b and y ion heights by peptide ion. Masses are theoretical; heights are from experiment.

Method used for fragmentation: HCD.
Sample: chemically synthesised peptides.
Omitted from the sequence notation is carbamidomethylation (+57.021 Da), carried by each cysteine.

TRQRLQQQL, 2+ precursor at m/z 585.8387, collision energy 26
[
m/z = 258.156; rel = 0.346; label = b2
m/z = 260.160; rel = 0.517; label = y2
m/z = 388.219; rel = 0.388; label = y3
m/z = 392.233; rel = 0.435; label = b6 2+
m/z = 456.262; rel = 0.884; label = b7 2+
m/z = 520.291; rel = 0.763; label = b8 2+
m/z = 535.315; rel = 0.502; label = y8 2+
m/z = 913.521; rel = 1.000; label = y7
]

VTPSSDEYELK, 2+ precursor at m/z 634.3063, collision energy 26
[
m/z = 147.113; rel = 0.007; label = y1
m/z = 201.123; rel = 0.085; label = b2
m/z = 260.197; rel = 0.017; label = y2
m/z = 298.176; rel = 0.001; label = b3
m/z = 385.208; rel = 0.001; label = b4
m/z = 389.239; rel = 0.003; label = y3
m/z = 485.722; rel = 0.001; label = y8 2+
m/z = 534.248; rel = 1.000; label = y9 2+
m/z = 552.303; rel = 0.006; label = y4
m/z = 584.772; rel = 0.047; label = y10 2+
m/z = 681.345; rel = 0.007; label = y5
m/z = 796.372; rel = 0.006; label = y6
m/z = 883.404; rel = 0.031; label = y7
m/z = 970.436; rel = 0.038; label = y8
m/z = 1008.416; rel = 0.001; label = b9
m/z = 1067.489; rel = 0.161; label = y9
m/z = 1121.500; rel = 0.001; label = b10
m/z = 1168.537; rel = 0.003; label = y10
]

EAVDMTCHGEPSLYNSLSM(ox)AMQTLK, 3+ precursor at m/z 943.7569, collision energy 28
[
m/z = 147.113; rel = 0.186; label = y1
m/z = 201.087; rel = 0.203; label = b2
m/z = 260.197; rel = 0.100; label = y2
m/z = 300.155; rel = 0.112; label = b3
m/z = 361.245; rel = 0.211; label = y3
m/z = 463.228; rel = 0.127; label = y8 2+
m/z = 489.303; rel = 0.197; label = y4
m/z = 657.758; rel = 0.090; label = b12 2+
m/z = 691.381; rel = 0.249; label = y6
m/z = 758.381; rel = 0.066; label = y13 2+
m/z = 838.416; rel = 0.267; label = y7
m/z = 850.423; rel = 0.217; label = y15 2+
m/z = 896.369; rel = 0.132; label = b16 2+
m/z = 925.448; rel = 1.000; label = y8
m/z = 1038.532; rel = 0.277; label = y9
m/z = 1125.564; rel = 0.292; label = y10
m/z = 1239.607; rel = 0.335; label = y11
m/z = 1314.509; rel = 0.073; label = b12
m/z = 1402.671; rel = 0.167; label = y12
m/z = 1427.593; rel = 0.168; label = b13
]

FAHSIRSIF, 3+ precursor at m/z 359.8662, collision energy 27
[
m/z = 166.086; rel = 1.000; label = y1
m/z = 219.113; rel = 0.048; label = b2
m/z = 356.172; rel = 0.117; label = b3
m/z = 356.698; rel = 0.350; label = b6 2+
m/z = 400.214; rel = 0.649; label = b7 2+
m/z = 430.243; rel = 0.124; label = y7 2+
m/z = 443.204; rel = 0.018; label = b4
m/z = 456.756; rel = 0.241; label = b8 2+
m/z = 465.761; rel = 0.206; label = y8 2+
m/z = 522.303; rel = 0.103; label = y4
m/z = 635.388; rel = 0.064; label = y5
m/z = 712.389; rel = 0.023; label = b6
m/z = 722.420; rel = 0.409; label = y6
m/z = 799.421; rel = 0.161; label = b7
]

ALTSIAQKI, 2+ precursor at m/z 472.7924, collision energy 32
[
m/z = 132.102; rel = 0.292; label = y1
m/z = 185.128; rel = 0.800; label = b2
m/z = 260.197; rel = 0.806; label = y2
m/z = 286.176; rel = 0.155; label = b3
m/z = 286.692; rel = 0.057; label = y5 2+
m/z = 373.208; rel = 0.226; label = b4
m/z = 388.255; rel = 0.198; label = y3
m/z = 407.245; rel = 0.070; label = b8 2+
m/z = 459.293; rel = 0.595; label = y4
m/z = 572.377; rel = 0.341; label = y5
m/z = 659.409; rel = 0.534; label = y6
m/z = 760.456; rel = 1.000; label = y7
]

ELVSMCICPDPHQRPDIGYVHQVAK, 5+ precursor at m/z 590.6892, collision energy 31
[
m/z = 147.113; rel = 0.093; label = y1
m/z = 159.113; rel = 0.075; label = y3 2+
m/z = 218.150; rel = 0.081; label = y2
m/z = 243.134; rel = 0.383; label = b2
m/z = 291.672; rel = 0.028; label = y5 2+
m/z = 317.218; rel = 0.047; label = y3
m/z = 342.202; rel = 0.066; label = b3
m/z = 422.737; rel = 0.031; label = y7 2+
m/z = 429.234; rel = 0.024; label = b4
m/z = 445.277; rel = 0.051; label = y4
m/z = 451.248; rel = 0.039; label = y8 2+
m/z = 504.276; rel = 0.026; label = y13 3+
m/z = 507.790; rel = 0.047; label = y9 2+
m/z = 549.962; rel = 0.130; label = y14 3+
m/z = 560.275; rel = 0.019; label = b5
m/z = 575.262; rel = 0.045; label = b14 3+
m/z = 582.313; rel = 1.000; label = y15 3+
m/z = 613.830; rel = 0.044; label = y11 2+
m/z = 620.655; rel = 0.048; label = y16 3+
m/z = 653.006; rel = 0.371; label = y17 3+
m/z = 681.404; rel = 0.034; label = y6
m/z = 706.350; rel = 0.417; label = y18 3+
m/z = 720.305; rel = 0.038; label = b6
m/z = 720.309; rel = 0.038; label = b12 2+
m/z = 744.044; rel = 0.052; label = y19 3+
m/z = 755.910; rel = 0.073; label = y13 2+
m/z = 797.388; rel = 0.141; label = y20 3+
m/z = 824.439; rel = 0.061; label = y14 2+
m/z = 844.468; rel = 0.032; label = y7
m/z = 872.966; rel = 0.368; label = y15 2+
m/z = 930.479; rel = 0.035; label = y16 2+
m/z = 979.006; rel = 0.199; label = y17 2+
m/z = 1014.573; rel = 0.028; label = y9
m/z = 1059.021; rel = 0.077; label = y18 2+
m/z = 1226.653; rel = 0.044; label = y11
]

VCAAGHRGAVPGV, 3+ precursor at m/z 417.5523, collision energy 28
[
m/z = 118.086; rel = 0.256; label = y1
m/z = 175.108; rel = 0.072; label = y2
m/z = 260.106; rel = 0.304; label = b2
m/z = 272.160; rel = 0.635; label = y3
m/z = 331.143; rel = 0.107; label = b3
m/z = 402.181; rel = 0.031; label = b4
m/z = 405.195; rel = 0.056; label = b8 2+
m/z = 440.714; rel = 1.000; label = b9 2+
m/z = 490.248; rel = 0.680; label = b10 2+
m/z = 538.775; rel = 0.039; label = b11 2+
m/z = 567.285; rel = 0.168; label = b12 2+
m/z = 576.291; rel = 0.028; label = y12 2+
m/z = 596.261; rel = 0.019; label = b6
m/z = 880.421; rel = 0.229; label = b9
m/z = 979.489; rel = 0.077; label = b10
]

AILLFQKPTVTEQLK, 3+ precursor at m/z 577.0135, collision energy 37
[
m/z = 147.113; rel = 0.353; label = y1
m/z = 185.128; rel = 0.810; label = b2
m/z = 260.197; rel = 0.157; label = y2
m/z = 298.213; rel = 0.287; label = b3
m/z = 388.255; rel = 0.083; label = y3
m/z = 458.261; rel = 0.076; label = y8 2+
m/z = 517.298; rel = 0.079; label = y4
m/z = 522.308; rel = 0.087; label = y9 2+
m/z = 618.346; rel = 0.175; label = y5
m/z = 659.872; rel = 0.067; label = y11 2+
m/z = 716.414; rel = 0.071; label = y12 2+
m/z = 717.414; rel = 0.093; label = y6
m/z = 818.462; rel = 0.051; label = y7
m/z = 915.515; rel = 1.000; label = y8
m/z = 1043.609; rel = 0.164; label = y9
m/z = 1318.737; rel = 0.051; label = y11
]

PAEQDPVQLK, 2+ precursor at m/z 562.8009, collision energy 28
[
m/z = 147.113; rel = 0.577; label = y1
m/z = 169.097; rel = 0.837; label = b2
m/z = 260.197; rel = 0.335; label = y2
m/z = 298.140; rel = 0.477; label = b3
m/z = 388.255; rel = 0.107; label = y3
m/z = 426.198; rel = 0.337; label = b4
m/z = 487.324; rel = 0.152; label = y4
m/z = 541.225; rel = 0.780; label = b5
m/z = 584.377; rel = 1.000; label = y5
m/z = 699.404; rel = 0.342; label = y6
m/z = 737.346; rel = 0.299; label = b7
m/z = 827.462; rel = 0.334; label = y7
m/z = 865.405; rel = 0.261; label = b8
m/z = 956.505; rel = 0.736; label = y8
m/z = 1027.542; rel = 0.481; label = y9
]

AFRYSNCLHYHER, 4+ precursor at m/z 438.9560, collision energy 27
[
m/z = 175.119; rel = 0.063; label = y1
m/z = 219.113; rel = 0.012; label = b2
m/z = 302.646; rel = 0.057; label = y4 2+
m/z = 304.162; rel = 0.051; label = y2
m/z = 338.824; rel = 0.017; label = y7 3+
m/z = 370.180; rel = 0.011; label = b6 2+
m/z = 371.175; rel = 0.195; label = y5 2+
m/z = 375.214; rel = 0.042; label = b3
m/z = 427.717; rel = 0.106; label = y6 2+
m/z = 441.220; rel = 0.116; label = y3
m/z = 507.732; rel = 0.203; label = y7 2+
m/z = 512.237; rel = 0.408; label = y11 3+
m/z = 538.277; rel = 0.028; label = b4
m/z = 561.260; rel = 1.000; label = y12 3+
m/z = 564.754; rel = 0.129; label = y8 2+
m/z = 604.284; rel = 0.210; label = y4
m/z = 608.270; rel = 0.058; label = y9 2+
m/z = 625.309; rel = 0.058; label = b5
m/z = 689.802; rel = 0.028; label = y10 2+
m/z = 739.352; rel = 0.053; label = b6
m/z = 741.343; rel = 0.126; label = y5
]

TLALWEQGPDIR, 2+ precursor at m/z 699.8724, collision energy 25
[
m/z = 215.139; rel = 0.688; label = b2
m/z = 286.176; rel = 0.736; label = b3
m/z = 288.203; rel = 0.299; label = y2
m/z = 399.260; rel = 0.325; label = b4
m/z = 500.283; rel = 0.191; label = y4
m/z = 500.746; rel = 0.077; label = y8 2+
m/z = 557.304; rel = 0.703; label = y5
m/z = 585.340; rel = 0.250; label = b5
m/z = 592.807; rel = 0.343; label = y10 2+
m/z = 685.363; rel = 0.538; label = y6
m/z = 714.382; rel = 0.177; label = b6
m/z = 814.405; rel = 0.791; label = y7
m/z = 842.441; rel = 0.222; label = b7
m/z = 1000.485; rel = 1.000; label = y8
m/z = 1113.569; rel = 0.232; label = y9
m/z = 1184.606; rel = 0.291; label = y10
]

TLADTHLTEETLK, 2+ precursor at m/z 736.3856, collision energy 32
[
m/z = 147.113; rel = 0.628; label = y1
m/z = 215.139; rel = 1.000; label = b2
m/z = 260.197; rel = 0.299; label = y2
m/z = 286.176; rel = 0.145; label = b3
m/z = 361.245; rel = 0.227; label = y3
m/z = 401.203; rel = 0.129; label = b4
m/z = 485.764; rel = 0.346; label = y8 2+
m/z = 490.287; rel = 0.171; label = y4
m/z = 502.251; rel = 0.093; label = b5
m/z = 536.288; rel = 0.404; label = y9 2+
m/z = 556.267; rel = 0.058; label = b10 2+
m/z = 593.801; rel = 0.227; label = y10 2+
m/z = 619.330; rel = 0.201; label = y5
m/z = 629.320; rel = 0.965; label = y11 2+
m/z = 639.310; rel = 0.288; label = b6
m/z = 685.862; rel = 0.227; label = y12 2+
m/z = 720.377; rel = 0.805; label = y6
m/z = 752.394; rel = 0.278; label = b7
m/z = 833.461; rel = 0.780; label = y7
m/z = 853.441; rel = 0.102; label = b8
m/z = 970.520; rel = 0.633; label = y8
m/z = 982.484; rel = 0.113; label = b9
m/z = 1071.568; rel = 0.382; label = y9
m/z = 1111.527; rel = 0.339; label = b10
m/z = 1186.595; rel = 0.438; label = y10
m/z = 1212.574; rel = 0.208; label = b11
m/z = 1257.632; rel = 0.733; label = y11
m/z = 1325.658; rel = 0.078; label = b12
]

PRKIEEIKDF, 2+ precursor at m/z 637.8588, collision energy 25
[
m/z = 254.161; rel = 0.023; label = b2
m/z = 281.113; rel = 0.054; label = y2
m/z = 409.208; rel = 0.179; label = y3
m/z = 433.758; rel = 0.090; label = b7 2+
m/z = 495.340; rel = 0.023; label = b4
m/z = 497.806; rel = 0.841; label = b8 2+
m/z = 522.292; rel = 0.093; label = y4
m/z = 555.319; rel = 1.000; label = b9 2+
m/z = 624.383; rel = 0.067; label = b5
m/z = 651.335; rel = 0.027; label = y5
m/z = 753.425; rel = 0.161; label = b6
m/z = 780.377; rel = 0.018; label = y6
m/z = 866.509; rel = 0.308; label = b7
m/z = 994.604; rel = 0.057; label = b8
m/z = 1021.556; rel = 0.016; label = y8
]

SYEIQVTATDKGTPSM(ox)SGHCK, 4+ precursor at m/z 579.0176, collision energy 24
[
m/z = 147.113; rel = 0.113; label = y1
m/z = 251.103; rel = 0.555; label = b2
m/z = 380.145; rel = 0.342; label = b3
m/z = 444.202; rel = 0.042; label = y3
m/z = 460.192; rel = 0.161; label = y8 2+
m/z = 493.229; rel = 0.077; label = b4
m/z = 498.222; rel = 0.080; label = y14 3+
m/z = 531.905; rel = 0.119; label = y15 3+
m/z = 564.927; rel = 0.205; label = y16 3+
m/z = 588.256; rel = 0.051; label = y5
m/z = 603.274; rel = 0.047; label = y11 2+
m/z = 607.614; rel = 0.378; label = y17 3+
m/z = 645.308; rel = 0.655; label = y18 3+
m/z = 660.787; rel = 0.035; label = y12 2+
m/z = 688.323; rel = 1.000; label = y19 3+
m/z = 711.311; rel = 0.183; label = y13 2+
m/z = 720.356; rel = 0.072; label = b6
m/z = 746.830; rel = 0.313; label = y14 2+
m/z = 797.353; rel = 0.769; label = y15 2+
m/z = 846.888; rel = 0.388; label = y16 2+
m/z = 863.404; rel = 0.115; label = b16 2+
m/z = 910.917; rel = 0.172; label = y17 2+
m/z = 919.376; rel = 0.051; label = y8
]